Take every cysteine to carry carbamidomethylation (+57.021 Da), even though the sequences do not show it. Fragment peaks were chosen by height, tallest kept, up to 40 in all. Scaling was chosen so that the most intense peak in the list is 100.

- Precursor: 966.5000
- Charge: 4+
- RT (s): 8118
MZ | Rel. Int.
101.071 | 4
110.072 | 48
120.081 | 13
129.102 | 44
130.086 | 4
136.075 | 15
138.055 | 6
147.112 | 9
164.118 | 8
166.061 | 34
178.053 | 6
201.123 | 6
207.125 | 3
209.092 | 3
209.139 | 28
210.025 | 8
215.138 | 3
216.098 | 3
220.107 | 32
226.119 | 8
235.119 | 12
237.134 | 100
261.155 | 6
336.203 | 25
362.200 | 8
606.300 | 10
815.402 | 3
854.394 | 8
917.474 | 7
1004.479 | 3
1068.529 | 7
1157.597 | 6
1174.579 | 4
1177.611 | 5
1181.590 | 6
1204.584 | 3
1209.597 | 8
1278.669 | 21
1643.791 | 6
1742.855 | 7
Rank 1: VHVGDEDFVHLRVFQSLPHENKPLTLSNYQTNK selected as M+1 (fairly high)
PTMs: none; Calculated monoisotopic mass: 3860.9598 Da; Cleavages seen: 8 of 32; Protein match: Cystatin-B (CSTB, P04080); Stretches of unproven order: V1-H2, G4-K22, P23-L24, T25-L26, S27-Q30
Marked peaks: 147.112 y1 | 261.155 y2 | 362.200 y3 | 854.394 y7 | 1068.529 y9 | 1278.669 y11 | 237.134 b2 | 336.203 b3 | 129.102 y1-18 | 130.086 y1-17 | 209.139 a2 | 201.123 internal-SL | 207.125 internal-PH-28 | 215.138 internal-LT | 216.098 internal-QS | 235.119 internal-PH | 606.300 internal-PHENK | 101.071 Q immonium | 110.072 H immonium | 120.081 F immonium | 136.075 Y immonium

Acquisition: The analysed material came from Homo sapiens. Sample conditions: material: peripheral blood mononuclear cells; treatment: inflammatory stimulation plus dexamethasone; extract: cytoplasmic proteins. Proteolysis was carried out with trypsin. Ion dissociation was performed by HCD.